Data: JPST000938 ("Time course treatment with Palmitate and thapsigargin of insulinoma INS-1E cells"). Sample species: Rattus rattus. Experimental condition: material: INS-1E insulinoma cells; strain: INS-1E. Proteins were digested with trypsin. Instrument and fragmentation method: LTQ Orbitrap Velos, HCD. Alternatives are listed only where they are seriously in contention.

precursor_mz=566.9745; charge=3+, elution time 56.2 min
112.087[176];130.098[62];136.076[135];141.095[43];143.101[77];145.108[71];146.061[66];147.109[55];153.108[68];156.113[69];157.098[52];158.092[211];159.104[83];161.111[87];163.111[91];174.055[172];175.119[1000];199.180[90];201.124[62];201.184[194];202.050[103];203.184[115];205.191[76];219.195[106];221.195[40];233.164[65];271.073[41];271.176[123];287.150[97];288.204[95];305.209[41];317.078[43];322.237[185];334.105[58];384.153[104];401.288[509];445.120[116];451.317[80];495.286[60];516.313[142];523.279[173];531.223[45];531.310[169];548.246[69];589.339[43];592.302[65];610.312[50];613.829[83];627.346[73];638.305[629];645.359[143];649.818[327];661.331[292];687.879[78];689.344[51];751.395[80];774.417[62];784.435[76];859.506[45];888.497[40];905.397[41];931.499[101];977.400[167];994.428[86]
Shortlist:
* [iTRAQ8plex]-W[Dioxidation]DLFREDLLR (confidence 90%)
Modifications: an iTRAQ 8-plex tag on the N-terminus and dioxidation on W1
Precursor mass error: -1.6 ppm
Cleavages seen: 8 of 9
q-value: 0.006
Measured neutral mass: 1697.902 Da
Residues the ladder does not order: F4-R5
Peak identities: 112.087 R-NH3 immonium | 158.092 y1-NH3 | 175.119 y1 | 271.176 y2-NH3 | 288.204 y2 | 305.209 cleaved tag | 401.288 y3 | 495.286 a1 | 516.313 y4 | 523.279 b1 | 531.310 y8 2+ | 548.246 int. FRED | 592.302 b6 2+ | 610.312 a2 | 627.346 y5-H2O | 638.305 b2 | 645.359 y5 | 649.818 b7 2+ | 751.395 b3 | 784.435 y6-NH3 | 931.499 y7-NH3